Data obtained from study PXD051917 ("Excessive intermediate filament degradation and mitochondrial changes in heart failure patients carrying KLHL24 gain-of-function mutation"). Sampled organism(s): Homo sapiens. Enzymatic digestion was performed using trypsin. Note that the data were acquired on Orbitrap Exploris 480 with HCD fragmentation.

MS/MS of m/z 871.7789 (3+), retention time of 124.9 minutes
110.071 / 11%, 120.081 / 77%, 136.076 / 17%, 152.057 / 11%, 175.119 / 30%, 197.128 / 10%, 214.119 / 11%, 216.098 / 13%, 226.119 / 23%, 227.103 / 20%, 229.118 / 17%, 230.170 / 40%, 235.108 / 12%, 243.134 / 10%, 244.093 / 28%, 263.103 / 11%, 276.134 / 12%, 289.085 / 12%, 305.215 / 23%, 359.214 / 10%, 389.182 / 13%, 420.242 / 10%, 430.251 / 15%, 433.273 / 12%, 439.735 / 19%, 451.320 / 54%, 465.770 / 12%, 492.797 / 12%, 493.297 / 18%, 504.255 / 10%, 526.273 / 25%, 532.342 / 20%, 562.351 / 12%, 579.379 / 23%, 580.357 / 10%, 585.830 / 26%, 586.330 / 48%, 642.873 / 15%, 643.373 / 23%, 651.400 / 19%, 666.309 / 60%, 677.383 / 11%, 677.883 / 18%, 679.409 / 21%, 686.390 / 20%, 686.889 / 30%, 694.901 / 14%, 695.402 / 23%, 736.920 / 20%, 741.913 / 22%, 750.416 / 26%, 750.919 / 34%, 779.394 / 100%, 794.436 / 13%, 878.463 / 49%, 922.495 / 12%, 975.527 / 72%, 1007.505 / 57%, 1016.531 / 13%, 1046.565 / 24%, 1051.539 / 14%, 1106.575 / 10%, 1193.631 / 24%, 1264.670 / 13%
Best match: (tmtpro)-DMDLVEVNEAFAPQYLAVER [high]
Formula: C110[13C]7H182N26[15N]2O37S; Theoretical neutral mass: 2612.3117 Da; Precursor error: +1.2 ppm; Share of listed intensity explained: 41%; Backbone bonds with an ion: 12 of 19; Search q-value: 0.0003; Source protein: 3-ketoacyl-CoA thiolase, mitochondrial (ACAA2, P42765); Residues: 313-332; Measured neutral mass: 2612.315 Da
Labelled peaks: 120.081: F immonium | 136.076: Y immonium | 175.119: y1 | 305.215: whole tag | 389.182: int(PQY) | 420.242: b1 | 666.309: b3 | 750.416: y6 | 779.394: b4 | 878.463: b5 | 975.527: y8 | 1007.505: b6 | 1046.565: y9 | 1106.575: b7 | 1193.631: y10 | 1264.670: y11